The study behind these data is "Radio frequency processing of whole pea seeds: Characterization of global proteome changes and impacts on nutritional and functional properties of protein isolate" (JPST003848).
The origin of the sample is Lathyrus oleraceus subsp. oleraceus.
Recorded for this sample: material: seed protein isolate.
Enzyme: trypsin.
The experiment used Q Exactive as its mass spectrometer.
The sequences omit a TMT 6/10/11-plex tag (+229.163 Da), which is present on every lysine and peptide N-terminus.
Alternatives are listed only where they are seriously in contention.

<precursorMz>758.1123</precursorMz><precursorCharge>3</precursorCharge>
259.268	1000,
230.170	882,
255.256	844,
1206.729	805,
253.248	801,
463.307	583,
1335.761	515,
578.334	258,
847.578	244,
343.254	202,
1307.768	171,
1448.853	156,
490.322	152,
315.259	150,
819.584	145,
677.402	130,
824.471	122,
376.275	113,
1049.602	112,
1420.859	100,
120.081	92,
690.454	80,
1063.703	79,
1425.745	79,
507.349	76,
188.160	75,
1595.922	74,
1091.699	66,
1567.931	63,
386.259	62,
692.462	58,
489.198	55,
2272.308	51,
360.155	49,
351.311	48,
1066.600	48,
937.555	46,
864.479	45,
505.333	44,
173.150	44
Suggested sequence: LFKPFDELFVDSK - 99%
Modifications: only the fixed ones; Monoisotopic mass: 2271.3123 Da; Mass error: +1.2 ppm; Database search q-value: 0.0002
Fragment matches:
  376.275 y1
  463.307 y2
  578.334 y3
  677.402 y4
  824.471 y5
  937.555 y6
  1066.600 y7
  1425.745 y10
  343.254 b1
  490.322 b2
  847.578 b3
  1091.699 b5
  1206.729 b6
  1335.761 b7
  1448.853 b8
  1595.922 b9
  315.259 a1
  819.584 a3
  1063.703 a5
  1307.768 a7
  1420.859 a8
  1567.931 a9
  2272.308 precursor
  360.155 PFD internal
  489.198 PFDE internal
  505.333 FK internal
  120.081 imm. F
  230.170 tag ion